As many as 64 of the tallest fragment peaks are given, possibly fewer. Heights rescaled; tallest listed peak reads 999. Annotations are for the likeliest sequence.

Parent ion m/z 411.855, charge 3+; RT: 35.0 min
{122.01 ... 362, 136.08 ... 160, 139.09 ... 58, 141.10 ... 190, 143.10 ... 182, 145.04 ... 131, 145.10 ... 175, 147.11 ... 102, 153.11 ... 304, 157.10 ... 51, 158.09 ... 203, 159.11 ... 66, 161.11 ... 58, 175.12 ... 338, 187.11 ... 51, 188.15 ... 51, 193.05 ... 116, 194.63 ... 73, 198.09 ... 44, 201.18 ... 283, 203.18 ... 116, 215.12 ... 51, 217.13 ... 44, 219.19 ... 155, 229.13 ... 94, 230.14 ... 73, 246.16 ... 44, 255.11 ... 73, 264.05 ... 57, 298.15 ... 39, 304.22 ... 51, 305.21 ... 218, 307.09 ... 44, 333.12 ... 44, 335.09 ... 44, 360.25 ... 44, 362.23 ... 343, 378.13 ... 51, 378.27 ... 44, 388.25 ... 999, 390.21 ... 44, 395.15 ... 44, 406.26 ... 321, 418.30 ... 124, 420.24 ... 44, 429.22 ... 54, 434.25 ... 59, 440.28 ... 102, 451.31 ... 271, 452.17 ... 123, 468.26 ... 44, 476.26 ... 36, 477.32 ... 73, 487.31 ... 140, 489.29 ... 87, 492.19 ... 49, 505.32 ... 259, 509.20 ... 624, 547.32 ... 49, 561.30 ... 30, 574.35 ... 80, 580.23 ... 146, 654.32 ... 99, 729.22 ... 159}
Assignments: 175.12: y1 +R | 246.16: y2 +A | 395.15: y3 +C[Methylthio] | 452.17: y4 +G | 509.20: y5 +G | 580.23: y6 +A | 729.22: y7 +C[Methylthio] | 406.26: b1 +[iTRAQ8plex]-T | 505.32: b2 +V | 654.32: b3 +C[Methylthio] | 158.09: y1-NH3 | 229.13: y2-NH3 | 378.13: y3-NH3 | 487.31: b2-H2O | 378.27: a1 | 477.32: a2 | 305.21: intact tag
Assignment: [iTRAQ8plex]-TVC[Methylthio]AGGC[Methylthio]AR
Posterior probability: 0.99
Modified residues: an iTRAQ 8-plex tag on the N-terminus, methylthio (MMTS) blocking on C3 and methylthio (MMTS) blocking on C7; Elemental formula: C40[13C]7H84N15[15N]O14S4; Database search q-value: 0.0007; Source protein: Receptor tyrosine-protein kinase erbB-2 (ERBB2, P04626); Location: 218-226; Neutral mass: 1232.543 Da; Order not shown by the fragments: none

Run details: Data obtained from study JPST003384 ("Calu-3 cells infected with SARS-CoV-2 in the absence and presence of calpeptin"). This sample is of Homo sapiens origin. Conditions of this sample: strain: Calu-3; material: cells. Digestion enzyme: trypsin. Instrument used: TripleTOF 5600.